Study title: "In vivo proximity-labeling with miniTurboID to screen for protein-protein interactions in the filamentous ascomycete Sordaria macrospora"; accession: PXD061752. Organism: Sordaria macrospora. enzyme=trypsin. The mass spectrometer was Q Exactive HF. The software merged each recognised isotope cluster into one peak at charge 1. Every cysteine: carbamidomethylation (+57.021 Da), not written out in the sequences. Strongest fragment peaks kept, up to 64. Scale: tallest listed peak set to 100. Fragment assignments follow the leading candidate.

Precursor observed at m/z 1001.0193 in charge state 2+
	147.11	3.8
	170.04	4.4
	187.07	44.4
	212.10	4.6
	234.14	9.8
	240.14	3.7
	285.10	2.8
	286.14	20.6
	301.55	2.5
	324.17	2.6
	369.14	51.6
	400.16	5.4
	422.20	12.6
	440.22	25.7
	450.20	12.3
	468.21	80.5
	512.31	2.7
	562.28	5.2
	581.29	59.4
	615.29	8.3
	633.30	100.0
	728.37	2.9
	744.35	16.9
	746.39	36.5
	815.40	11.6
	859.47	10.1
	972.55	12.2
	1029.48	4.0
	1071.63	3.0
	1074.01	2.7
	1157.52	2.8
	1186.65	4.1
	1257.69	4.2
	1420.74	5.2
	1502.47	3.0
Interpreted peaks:
147.11  y_1 +K
234.14  y_2 +S
422.20  y_4 +GM
633.30  y_6 +PN
746.39  y_7 +L
859.47  y_8 +L
972.55  y_9 +L
1071.63  y_10 +V
1186.65  y_11 +D
1257.69  y_12 +A
1420.74  y_13 +Y
369.14  b_4
468.21  b_5 +V
581.29  b_6 +L
744.35  b_7 +Y
815.40  b_8 +A
1029.48  b_10 +DV
615.29  y_6-H2O
728.37  y_7-H2O
450.20  b_5-H2O
212.10  a_3
440.22  a_5
187.07  internal-GE
286.14  internal-GEV
400.16  internal-PNGM
Ranking:
1. [Gln->pyro-Glu]-QAGEVLYADVLLLPNGMSK (confidence 99%)
Modified residues: cyclisation to pyroglutamate on the N-terminus | Elemental formula: C90H145N21O28S | Error: -2.4 ppm | Intensity explained: 94% | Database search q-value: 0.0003 | Observed mass: 2000.024 Da | Order not fixed by the main ion series: Q1-E4, P14-N15, G16-M17